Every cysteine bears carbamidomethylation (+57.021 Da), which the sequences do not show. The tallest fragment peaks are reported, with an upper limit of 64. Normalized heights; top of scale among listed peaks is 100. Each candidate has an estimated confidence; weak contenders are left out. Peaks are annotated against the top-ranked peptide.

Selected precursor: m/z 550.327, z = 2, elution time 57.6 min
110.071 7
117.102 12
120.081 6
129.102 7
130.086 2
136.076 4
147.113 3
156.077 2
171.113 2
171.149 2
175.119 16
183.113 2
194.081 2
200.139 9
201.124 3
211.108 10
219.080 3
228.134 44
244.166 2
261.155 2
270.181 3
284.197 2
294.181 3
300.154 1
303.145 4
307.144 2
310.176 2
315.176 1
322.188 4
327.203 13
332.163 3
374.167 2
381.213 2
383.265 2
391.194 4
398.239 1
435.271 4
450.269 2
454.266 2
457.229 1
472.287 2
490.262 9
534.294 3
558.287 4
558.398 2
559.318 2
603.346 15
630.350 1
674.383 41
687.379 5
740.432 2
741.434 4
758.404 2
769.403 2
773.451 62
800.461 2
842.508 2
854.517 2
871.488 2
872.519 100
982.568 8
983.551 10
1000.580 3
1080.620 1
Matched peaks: 872.52 [y(8)] | 773.45 [y(7)] | 228.13 [b(2)] | 674.38 [y(6)] | 175.12 [y(1)] | 603.35 [y(5)] | 327.20 [b(3)] | 211.11 [b(2)-NH3] | 983.55 [y(9)-NH3] | 490.26 [y(4)] | 200.14 [a(2)] | 982.57 [y(9)-H2O] | 391.19 [y(3)] | 1000.58 [y(9)] | 201.12 [internal-VT] | 270.18 [internal-VVA] | 310.18 [b(3)-NH3] | 374.17 [y(3)-NH3] | 383.27 [internal-VVAL] | 854.52 [y(8)-H2O] | 284.20 [internal-VAL] | 171.11 [internal-VA] | 183.11 [internal-VT-H2O] | 398.24 [internal-QVVA]
Peptide: VQVVALVTDR (secure)
Elemental formula: C48H86N14O15
Bond coverage: 8 of 9
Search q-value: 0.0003
Residues whose order the peaks leave open: T8-D9

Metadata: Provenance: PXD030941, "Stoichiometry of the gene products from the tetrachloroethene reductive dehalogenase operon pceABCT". Cleaved with trypsin. The mass spectrometer used for acquisition was Orbitrap Exploris 480.